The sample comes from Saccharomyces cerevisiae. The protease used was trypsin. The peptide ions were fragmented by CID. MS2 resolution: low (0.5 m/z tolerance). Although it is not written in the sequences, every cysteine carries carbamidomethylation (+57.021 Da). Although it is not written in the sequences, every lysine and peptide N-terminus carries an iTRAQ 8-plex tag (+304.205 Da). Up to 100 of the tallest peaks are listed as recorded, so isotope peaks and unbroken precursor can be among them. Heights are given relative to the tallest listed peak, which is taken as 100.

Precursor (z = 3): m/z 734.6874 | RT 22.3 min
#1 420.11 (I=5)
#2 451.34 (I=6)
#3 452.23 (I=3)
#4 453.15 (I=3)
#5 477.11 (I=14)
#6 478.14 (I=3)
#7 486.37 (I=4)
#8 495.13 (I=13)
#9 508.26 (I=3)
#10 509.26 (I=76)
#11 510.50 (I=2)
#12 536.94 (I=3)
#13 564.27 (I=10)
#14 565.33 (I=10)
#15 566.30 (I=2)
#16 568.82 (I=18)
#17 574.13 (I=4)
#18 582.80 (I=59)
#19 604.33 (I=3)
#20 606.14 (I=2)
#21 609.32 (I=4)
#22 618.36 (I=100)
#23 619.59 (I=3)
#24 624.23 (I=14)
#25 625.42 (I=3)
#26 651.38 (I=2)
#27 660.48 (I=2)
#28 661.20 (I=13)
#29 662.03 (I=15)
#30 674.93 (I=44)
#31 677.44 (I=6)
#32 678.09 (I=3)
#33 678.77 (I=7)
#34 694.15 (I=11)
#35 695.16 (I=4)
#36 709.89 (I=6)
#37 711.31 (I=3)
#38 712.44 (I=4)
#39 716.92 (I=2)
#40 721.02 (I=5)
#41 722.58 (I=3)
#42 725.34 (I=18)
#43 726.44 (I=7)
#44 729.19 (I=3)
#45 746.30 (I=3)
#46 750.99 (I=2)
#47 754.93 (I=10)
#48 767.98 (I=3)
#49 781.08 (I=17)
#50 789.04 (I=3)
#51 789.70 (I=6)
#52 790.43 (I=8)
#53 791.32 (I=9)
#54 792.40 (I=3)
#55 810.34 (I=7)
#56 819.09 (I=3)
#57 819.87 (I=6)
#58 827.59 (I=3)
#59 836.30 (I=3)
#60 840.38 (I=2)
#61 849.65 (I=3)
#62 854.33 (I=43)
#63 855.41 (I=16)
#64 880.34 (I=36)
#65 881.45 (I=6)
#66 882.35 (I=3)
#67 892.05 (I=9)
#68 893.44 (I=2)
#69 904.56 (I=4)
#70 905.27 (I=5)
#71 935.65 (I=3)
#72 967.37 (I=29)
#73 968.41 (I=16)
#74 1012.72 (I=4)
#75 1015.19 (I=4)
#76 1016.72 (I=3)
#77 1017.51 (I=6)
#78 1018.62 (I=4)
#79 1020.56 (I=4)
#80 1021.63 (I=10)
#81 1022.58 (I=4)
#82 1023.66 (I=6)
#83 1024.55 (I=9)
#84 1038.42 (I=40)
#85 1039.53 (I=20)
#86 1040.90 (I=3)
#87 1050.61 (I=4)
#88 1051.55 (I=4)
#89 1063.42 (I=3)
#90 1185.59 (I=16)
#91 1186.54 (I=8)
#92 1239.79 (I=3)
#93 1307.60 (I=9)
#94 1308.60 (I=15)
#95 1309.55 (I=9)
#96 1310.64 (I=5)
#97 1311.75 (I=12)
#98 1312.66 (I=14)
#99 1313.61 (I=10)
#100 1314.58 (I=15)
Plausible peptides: {"MEEGEHFAIETFGSTGR": "secure, 99%"}
PTMs: only the fixed ones | Formula: C88[13C]7H144N25[15N]O32S | Calculated mass: 2201.0366 Da | Bond coverage: 11 of 16 | Observed mass: 2201.040 Da | Stretches of unproven order: M1-E2, G4-E5, S14-R17
Fragment matches: {"618.36": "b8^2", "509.26": "b6^2", "582.80": "b7^2", "674.93": "b9^2", "854.33": "y8", "1038.42": "y10", "880.34": "b5", "967.37": "y9", "1039.53": "y10 iso1", "725.34": "y7", "781.08": "b11-H2O^2", "1185.59": "y11", "855.41": "y8 iso1", "968.41": "y9 iso1", "662.03": "y12^2", "624.23": "y6", "477.11": "y5", "694.15": "b3", "565.33": "b2", "754.93": "y14^2", "892.05": "b13^2", "1186.54": "y11 iso1", "1017.51": "b6", "881.45": "b5 iso1", "420.11": "y4", "1018.62": "b6 iso1", "695.16": "b3 iso1", "625.42": "y6 iso1", "478.14": "y5 iso1", "566.30": "b2 iso1"}